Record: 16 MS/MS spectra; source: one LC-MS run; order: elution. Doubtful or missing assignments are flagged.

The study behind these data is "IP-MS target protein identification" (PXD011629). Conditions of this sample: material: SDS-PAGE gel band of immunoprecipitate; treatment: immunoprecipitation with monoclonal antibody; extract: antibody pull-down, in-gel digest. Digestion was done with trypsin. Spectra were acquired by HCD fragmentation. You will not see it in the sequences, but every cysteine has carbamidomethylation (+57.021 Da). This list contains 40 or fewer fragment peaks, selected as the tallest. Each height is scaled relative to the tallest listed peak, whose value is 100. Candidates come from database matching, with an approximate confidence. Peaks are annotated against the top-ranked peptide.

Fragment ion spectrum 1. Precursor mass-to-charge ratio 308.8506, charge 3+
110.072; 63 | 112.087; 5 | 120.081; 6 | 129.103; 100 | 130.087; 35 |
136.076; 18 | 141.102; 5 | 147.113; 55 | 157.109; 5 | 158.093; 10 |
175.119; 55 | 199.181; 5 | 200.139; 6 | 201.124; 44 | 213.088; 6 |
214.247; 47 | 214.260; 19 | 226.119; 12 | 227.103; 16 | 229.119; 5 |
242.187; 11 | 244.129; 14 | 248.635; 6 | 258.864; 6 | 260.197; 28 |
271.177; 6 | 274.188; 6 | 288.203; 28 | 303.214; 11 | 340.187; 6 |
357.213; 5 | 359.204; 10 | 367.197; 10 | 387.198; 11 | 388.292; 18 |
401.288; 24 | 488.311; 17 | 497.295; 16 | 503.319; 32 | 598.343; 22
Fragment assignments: immonium H = 110.072; immonium R-NH3 = 112.087; y1-H2O+ = 157.109; y1-NH3+ = 158.093; y1+ = 175.119; y2-NH3+ = 271.177; y2+ = 288.203; a3+ = 359.204; b6-NH3++ = 367.197; b3+ = 387.198; y3+ = 401.288
Call: RETHILR
Reliability: 65%
Not ruled out: something unlisted (prob. 35%)
Precursor neutral mass: 923.530 Da

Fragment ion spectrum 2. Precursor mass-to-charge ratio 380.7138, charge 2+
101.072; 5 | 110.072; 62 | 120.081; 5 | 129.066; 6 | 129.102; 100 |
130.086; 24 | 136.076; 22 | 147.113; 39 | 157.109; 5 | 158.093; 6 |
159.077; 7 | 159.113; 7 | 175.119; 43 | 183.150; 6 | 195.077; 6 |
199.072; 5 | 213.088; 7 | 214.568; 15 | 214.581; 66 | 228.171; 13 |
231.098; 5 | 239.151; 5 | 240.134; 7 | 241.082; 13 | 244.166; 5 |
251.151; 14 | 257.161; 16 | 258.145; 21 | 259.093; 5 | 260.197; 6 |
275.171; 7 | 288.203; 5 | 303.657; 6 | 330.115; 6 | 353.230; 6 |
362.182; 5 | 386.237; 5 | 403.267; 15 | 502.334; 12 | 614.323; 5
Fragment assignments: none
Call: unidentified
Precursor neutral mass: 759.413 Da

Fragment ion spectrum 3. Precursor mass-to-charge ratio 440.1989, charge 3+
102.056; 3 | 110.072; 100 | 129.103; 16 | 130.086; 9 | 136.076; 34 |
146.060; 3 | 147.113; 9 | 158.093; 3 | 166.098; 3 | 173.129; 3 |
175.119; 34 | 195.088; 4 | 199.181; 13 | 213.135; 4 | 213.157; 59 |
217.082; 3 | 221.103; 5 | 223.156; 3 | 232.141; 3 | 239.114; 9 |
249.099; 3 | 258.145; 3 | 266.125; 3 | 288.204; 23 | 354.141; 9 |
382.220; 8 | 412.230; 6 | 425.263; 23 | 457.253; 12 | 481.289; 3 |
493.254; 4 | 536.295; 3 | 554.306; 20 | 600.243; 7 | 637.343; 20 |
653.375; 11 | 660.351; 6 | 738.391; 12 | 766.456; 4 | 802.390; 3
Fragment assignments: none
Call: unidentified
Precursor neutral mass: 1317.575 Da

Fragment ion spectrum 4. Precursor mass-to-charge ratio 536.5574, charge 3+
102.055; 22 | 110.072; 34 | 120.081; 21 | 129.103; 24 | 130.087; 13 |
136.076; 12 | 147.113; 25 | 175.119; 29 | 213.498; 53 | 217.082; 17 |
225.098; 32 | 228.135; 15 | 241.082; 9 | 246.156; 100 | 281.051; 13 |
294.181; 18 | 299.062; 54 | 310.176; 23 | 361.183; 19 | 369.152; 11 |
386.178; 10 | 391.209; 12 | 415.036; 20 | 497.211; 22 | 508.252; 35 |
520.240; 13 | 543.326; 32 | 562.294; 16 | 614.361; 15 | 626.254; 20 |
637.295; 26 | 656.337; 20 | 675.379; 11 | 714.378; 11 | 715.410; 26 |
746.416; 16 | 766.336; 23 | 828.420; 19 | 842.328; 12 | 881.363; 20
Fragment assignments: none
Call: none found
Precursor neutral mass: 1606.650 Da

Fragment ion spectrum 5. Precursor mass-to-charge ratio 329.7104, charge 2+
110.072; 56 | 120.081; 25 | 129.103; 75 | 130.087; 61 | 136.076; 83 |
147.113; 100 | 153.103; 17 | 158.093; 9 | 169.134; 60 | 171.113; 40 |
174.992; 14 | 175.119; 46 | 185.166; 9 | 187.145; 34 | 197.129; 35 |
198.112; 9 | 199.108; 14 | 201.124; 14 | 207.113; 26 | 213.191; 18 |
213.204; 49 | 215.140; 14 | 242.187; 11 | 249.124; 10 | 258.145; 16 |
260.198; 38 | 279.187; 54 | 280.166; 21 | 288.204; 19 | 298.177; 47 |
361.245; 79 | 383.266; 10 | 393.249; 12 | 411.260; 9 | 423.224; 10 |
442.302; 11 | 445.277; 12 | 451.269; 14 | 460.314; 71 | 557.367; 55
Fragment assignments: none
Call: unknown
Precursor neutral mass: 657.406 Da

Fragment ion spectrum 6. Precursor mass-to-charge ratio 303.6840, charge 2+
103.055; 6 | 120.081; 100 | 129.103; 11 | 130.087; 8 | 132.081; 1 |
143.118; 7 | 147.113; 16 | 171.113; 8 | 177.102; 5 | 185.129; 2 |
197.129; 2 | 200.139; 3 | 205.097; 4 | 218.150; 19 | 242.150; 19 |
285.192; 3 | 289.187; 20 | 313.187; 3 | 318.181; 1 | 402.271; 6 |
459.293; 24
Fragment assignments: none
Call: no reliable match
Precursor neutral mass: 605.353 Da

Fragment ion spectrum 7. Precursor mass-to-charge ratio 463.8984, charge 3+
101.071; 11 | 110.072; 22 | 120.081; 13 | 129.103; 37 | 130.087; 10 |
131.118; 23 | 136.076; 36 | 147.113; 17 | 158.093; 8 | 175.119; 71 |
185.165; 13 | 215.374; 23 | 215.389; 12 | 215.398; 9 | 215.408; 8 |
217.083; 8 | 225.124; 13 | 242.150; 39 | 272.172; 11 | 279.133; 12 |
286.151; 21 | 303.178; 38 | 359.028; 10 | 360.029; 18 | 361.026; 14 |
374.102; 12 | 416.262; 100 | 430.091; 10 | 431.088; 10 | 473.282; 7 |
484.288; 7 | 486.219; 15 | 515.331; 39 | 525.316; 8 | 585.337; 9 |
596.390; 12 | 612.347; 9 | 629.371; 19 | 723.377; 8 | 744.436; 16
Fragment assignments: immonium Q = 101.071; y1-NH3+ = 158.093; y1+ = 175.119; b2-NH3+ = 225.124; b2+ = 242.150; y2-NH3+ = 286.151; y2+ = 303.178; y3+ = 416.262; b4+ = 486.219; y4+ = 515.331; y5-NH3+ = 612.347; y5+ = 629.371
Call: LQEDM[Oxidation]QNVLQR
Reliability: 99%
Intensity explained: 49%
Precursor neutral mass: 1388.673 Da

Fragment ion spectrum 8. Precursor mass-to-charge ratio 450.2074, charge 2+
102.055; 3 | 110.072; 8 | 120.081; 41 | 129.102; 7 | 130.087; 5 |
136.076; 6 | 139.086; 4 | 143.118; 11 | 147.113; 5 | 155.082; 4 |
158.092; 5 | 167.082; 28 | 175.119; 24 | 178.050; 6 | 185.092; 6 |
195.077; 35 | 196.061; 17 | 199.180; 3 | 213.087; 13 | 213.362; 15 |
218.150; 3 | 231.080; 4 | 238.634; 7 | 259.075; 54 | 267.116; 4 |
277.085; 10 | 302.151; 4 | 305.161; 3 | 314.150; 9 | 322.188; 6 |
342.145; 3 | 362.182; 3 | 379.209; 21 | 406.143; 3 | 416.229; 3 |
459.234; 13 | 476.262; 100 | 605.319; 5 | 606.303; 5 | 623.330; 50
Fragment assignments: a1+ = 102.055; immonium F = 120.081; int. PG = 155.082; y1-NH3+ = 158.092; y1+ = 175.119; b2-CH4SO+ = 213.087; y4++ = 238.634; b2-H2O+ = 259.075; b2+ = 277.085; int. FPG = 302.151; y2-NH3+ = 305.161; y2+ = 322.188; y3-NH3+ = 362.182; y3+ = 379.209; b3-H2O+ = 406.143; y4-NH3+ = 459.234; y4+ = 476.262; y5-NH3+ = 606.303; y5+ = 623.330
Call: EM[Oxidation]FPGFR
Reliability: 99%
Intensity explained: 66%
Precursor neutral mass: 898.400 Da

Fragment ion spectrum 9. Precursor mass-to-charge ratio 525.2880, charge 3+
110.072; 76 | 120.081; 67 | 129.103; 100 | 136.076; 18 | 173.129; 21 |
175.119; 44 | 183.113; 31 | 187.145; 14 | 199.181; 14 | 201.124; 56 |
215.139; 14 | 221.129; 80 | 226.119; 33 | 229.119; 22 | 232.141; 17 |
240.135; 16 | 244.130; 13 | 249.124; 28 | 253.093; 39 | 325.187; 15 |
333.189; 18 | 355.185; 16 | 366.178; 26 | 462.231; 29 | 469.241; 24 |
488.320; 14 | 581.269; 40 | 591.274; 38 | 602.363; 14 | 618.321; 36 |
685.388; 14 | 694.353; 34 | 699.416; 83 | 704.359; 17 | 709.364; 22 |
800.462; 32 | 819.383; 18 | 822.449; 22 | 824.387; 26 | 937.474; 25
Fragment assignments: none
Call: none found
Precursor neutral mass: 1572.842 Da
Part of the spectrum fits: ILGADTSVDLEETGR (3+, m/z 525.93): y1+ = 175.119; y2+ = 232.141; y3+ = 333.189; y4+ = 462.231; y5+ = 591.274; y6+ = 704.359; y7+ = 819.383

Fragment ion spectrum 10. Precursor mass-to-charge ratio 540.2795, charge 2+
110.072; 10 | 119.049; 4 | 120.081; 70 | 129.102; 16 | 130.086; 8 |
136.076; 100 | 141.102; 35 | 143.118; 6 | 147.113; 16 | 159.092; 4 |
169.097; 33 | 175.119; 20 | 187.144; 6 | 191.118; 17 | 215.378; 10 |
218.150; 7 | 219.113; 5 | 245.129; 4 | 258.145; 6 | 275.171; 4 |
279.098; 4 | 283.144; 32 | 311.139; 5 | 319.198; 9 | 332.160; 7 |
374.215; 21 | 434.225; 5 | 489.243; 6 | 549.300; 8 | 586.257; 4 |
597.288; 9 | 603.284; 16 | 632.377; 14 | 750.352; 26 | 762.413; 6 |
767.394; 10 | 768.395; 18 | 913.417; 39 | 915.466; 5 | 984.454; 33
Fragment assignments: immonium F = 120.081; y1-H2O+ = 129.102; y1-NH3+ = 130.086; y1+ = 147.113; a2+ = 191.118; b2+ = 219.113; y2-NH3+ = 258.145; y2+ = 275.171; y5+ = 632.377
Call: AFNDPFIQK
Reliability: 75%
Not ruled out: something unlisted (prob. 25%)
Precursor neutral mass: 1078.544 Da

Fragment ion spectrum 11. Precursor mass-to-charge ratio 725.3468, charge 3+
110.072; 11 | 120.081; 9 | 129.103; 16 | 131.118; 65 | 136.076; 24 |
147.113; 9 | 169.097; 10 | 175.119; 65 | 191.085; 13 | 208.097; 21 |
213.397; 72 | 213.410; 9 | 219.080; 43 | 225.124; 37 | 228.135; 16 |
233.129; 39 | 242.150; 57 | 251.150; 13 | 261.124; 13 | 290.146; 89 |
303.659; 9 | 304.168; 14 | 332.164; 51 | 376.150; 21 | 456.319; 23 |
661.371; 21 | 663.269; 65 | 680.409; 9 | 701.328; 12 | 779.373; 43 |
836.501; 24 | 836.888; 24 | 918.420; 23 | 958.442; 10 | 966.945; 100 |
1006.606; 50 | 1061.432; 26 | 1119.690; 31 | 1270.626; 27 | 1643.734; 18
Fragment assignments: none
Call: no peptide assigned
Precursor neutral mass: 2173.019 Da

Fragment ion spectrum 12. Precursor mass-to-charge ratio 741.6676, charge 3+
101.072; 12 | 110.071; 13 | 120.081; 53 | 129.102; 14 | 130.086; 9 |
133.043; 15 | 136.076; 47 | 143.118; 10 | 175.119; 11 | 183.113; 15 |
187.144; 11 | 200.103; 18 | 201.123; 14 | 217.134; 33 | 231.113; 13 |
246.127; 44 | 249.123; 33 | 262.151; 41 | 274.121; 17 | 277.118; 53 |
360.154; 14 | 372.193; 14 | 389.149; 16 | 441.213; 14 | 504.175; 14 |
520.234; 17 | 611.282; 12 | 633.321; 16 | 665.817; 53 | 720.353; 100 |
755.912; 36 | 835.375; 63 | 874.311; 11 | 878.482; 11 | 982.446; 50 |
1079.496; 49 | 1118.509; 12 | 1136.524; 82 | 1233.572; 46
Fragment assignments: immonium F = 120.081; immonium C(cam) = 133.043; y1+ = 175.119; int. SL-H2O = 183.113; int. SL = 201.123; int. LC-CO = 246.127; a2+ = 249.123; y2+ = 262.151; int. LC = 274.121; b2+ = 277.118; int. PFD = 360.154; b3-H2O+ = 372.193; int. CLD = 389.149; int. CLDD = 504.175; y4+ = 520.234; int. PPGPFD = 611.282; y5+ = 633.321; y12++ = 665.817; y6+ = 720.353; y7+ = 835.375; y8+ = 982.446; y9+ = 1079.496; y10-H2O+ = 1118.509; y10+ = 1136.524; y11+ = 1233.572
Call: EFLCLDDPPGPFDSLEESR
Reliability: 99%
Intensity explained: 77%
Precursor neutral mass: 2221.981 Da

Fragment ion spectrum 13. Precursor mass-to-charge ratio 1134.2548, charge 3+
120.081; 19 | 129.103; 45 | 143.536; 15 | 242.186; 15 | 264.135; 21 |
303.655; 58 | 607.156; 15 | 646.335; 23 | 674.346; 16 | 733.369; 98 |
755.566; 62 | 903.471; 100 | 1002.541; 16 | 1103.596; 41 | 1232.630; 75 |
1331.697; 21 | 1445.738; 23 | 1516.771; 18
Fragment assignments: none
Call: no confident match
Precursor neutral mass: 3399.743 Da

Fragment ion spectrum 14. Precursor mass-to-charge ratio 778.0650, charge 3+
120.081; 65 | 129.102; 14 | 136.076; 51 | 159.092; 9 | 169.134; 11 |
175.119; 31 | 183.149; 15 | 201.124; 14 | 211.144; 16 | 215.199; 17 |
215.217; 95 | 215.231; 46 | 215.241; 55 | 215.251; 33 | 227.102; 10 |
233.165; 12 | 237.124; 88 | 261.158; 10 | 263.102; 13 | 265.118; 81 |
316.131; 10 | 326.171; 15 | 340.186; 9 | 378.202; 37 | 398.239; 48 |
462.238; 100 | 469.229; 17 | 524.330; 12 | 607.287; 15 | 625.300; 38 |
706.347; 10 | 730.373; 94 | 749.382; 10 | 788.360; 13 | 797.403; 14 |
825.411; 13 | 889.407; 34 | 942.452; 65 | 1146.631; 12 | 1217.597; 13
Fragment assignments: y1-H2O+ = 129.102; immonium Y = 136.076; a2+ = 237.124; b2+ = 265.118; int. PAM[Oxidation] = 316.131; int. PLE = 340.186; b3+ = 378.202; y4-CH4SO+ = 398.239; y4+ = 462.238; int. PLEE = 469.229; y5+ = 625.300; b7+ = 749.382; y6+ = 788.360; y7-CH4SO+ = 825.411; y7+ = 889.407; b11+ = 1217.597
Call: TYLVSGQPLEEIITYYPAM[Oxidation]K
Reliability: 90%
Intensity explained: 46%
Precursor neutral mass: 2331.173 Da

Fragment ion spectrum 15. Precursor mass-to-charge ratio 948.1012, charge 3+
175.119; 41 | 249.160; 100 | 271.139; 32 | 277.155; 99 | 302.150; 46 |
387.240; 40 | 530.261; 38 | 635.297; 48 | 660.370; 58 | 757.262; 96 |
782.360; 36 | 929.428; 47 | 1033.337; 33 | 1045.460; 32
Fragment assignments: y1+ = 175.119; a2+ = 249.160; int. VGN = 271.139; b2+ = 277.155; int. PFG = 302.150; b5-NH3+ = 530.261; y5+ = 635.297; b6+ = 660.370; y6+ = 782.360; y7+ = 929.428
Call: LYVGNIPFGITEESMM[Oxidation]DFFNAQM[Oxidation]R
Reliability: 55%
Not ruled out: LYVGNIPFGITEESM[Oxidation]MDFFNAQM[Oxidation]R (prob. 35%)
Precursor neutral mass: 2841.282 Da

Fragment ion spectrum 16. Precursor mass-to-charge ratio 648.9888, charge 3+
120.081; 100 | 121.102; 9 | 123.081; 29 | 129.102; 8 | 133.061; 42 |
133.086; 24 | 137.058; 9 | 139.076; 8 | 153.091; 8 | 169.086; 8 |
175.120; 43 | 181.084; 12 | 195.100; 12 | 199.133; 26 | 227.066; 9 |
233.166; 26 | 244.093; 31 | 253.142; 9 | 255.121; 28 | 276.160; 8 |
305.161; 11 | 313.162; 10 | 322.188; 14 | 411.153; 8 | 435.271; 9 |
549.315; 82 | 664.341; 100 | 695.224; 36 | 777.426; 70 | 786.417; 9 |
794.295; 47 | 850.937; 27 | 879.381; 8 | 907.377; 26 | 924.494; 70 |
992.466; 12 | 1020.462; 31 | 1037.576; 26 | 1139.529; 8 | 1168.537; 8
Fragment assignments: none
Call: unidentified
Precursor neutral mass: 1943.945 Da